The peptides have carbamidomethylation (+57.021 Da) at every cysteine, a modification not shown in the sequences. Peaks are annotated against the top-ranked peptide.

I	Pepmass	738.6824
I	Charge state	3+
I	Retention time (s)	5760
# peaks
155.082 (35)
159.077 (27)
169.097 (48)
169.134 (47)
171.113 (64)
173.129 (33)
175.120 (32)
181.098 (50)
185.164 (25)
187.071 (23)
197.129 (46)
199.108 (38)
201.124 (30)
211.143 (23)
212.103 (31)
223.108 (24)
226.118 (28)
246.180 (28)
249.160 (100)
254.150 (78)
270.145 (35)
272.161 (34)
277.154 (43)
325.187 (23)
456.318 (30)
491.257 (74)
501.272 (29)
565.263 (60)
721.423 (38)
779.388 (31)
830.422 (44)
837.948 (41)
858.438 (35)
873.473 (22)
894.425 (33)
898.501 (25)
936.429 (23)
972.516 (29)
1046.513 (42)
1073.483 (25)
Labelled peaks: 246.18 = y2 +VK; 565.26 = y5 +GDM[+15.9949]; 779.39 = y7 +TL; 894.43 = y8 +D; 936.43 = b8; 830.42 = y8-64; 201.12 = a2
Hits:
#1 LDYCVVGEPTSVDTLGDM[+15.9949]VK 0.90
Modifications: oxidation on M18
Formula: C94H152N22O35S2
Calculated mass: 2213.0232 Da
Explained intensity: 16%
Bonds covered: 5 of 19
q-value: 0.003
Protein: Succinyl-diaminopimelate desuccinylase (dapE, Q1LNH3)
Neutral mass: 2213.025 Da

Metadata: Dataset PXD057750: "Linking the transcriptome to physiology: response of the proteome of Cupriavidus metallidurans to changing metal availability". Origin (species): Cupriavidus metallidurans CH34. Sample details: medium: Tris-buffered mineral salt medium with sodium gluconate. enzyme=trypsin. Fragmentation by HCD; spectra measured on Orbitrap Exploris 480.